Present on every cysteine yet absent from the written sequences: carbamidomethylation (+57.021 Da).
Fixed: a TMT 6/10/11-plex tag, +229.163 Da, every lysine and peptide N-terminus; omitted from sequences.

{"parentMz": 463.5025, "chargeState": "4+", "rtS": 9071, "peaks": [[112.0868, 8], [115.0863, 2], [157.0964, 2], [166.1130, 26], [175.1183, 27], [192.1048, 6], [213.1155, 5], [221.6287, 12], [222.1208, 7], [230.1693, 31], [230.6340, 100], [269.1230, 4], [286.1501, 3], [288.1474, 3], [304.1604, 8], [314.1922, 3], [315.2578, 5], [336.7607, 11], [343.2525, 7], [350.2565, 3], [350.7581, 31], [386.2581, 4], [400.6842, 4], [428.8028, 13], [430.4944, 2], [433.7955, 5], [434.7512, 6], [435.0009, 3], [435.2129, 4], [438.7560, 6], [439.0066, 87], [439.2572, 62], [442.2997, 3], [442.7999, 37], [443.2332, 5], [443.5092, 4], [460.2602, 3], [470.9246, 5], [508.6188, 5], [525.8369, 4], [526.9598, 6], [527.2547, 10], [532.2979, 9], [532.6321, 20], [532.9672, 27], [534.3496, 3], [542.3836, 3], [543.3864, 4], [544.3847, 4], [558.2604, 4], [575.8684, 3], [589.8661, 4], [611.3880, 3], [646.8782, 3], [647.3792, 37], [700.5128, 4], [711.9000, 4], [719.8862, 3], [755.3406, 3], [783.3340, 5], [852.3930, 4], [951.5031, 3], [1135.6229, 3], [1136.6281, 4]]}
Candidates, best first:
  LKPSPS[+79.9663]QDERR - very likely
  LKPS[+79.9663]PSQDERR - long shot
Localization is not certain.
Calculated monoisotopic mass: 1849.9817 Da
Backbone bonds with an ion: 7 of 10
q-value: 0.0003
Taxon: Chlamydomonas reinhardtii
Observed mass: 1849.981 Da
Labelled peaks, assuming the first:
  175.1183 y1 +R
  166.1130 y2++ +R
  460.2602 y3 +E
  230.6340 y3++
  288.1474 y4++ +D
  343.2525 b1 +L
  700.5128 b2 +K
  350.7581 b2++
  442.7999 b4++ +PS
  314.1922 y2-NH3
  443.2332 y3-NH3
  221.6287 y3-H2O++
  222.1208 y3-NH3++
  558.2604 y4-NH3
  435.2129 y7-H3PO4++
  527.2547 y9-H3PO4++
  433.7955 b4-H2O++
  525.8369 b6-H3PO4++
  589.8661 b7-H3PO4++
  647.3792 b8-H3PO4++
  711.9000 b9-H3PO4++
  315.2578 a1
  439.0066 precursor-H3PO4++++
  286.1501 internal ER
  112.0868 immonium R-NH3
  230.1693 whole tag
  439.2572 precursor-H3PO4++++ 13C

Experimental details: Sample organism: Chlamydomonas reinhardtii. Enzyme used for proteolysis: trypsin. The fragments were produced by HCD.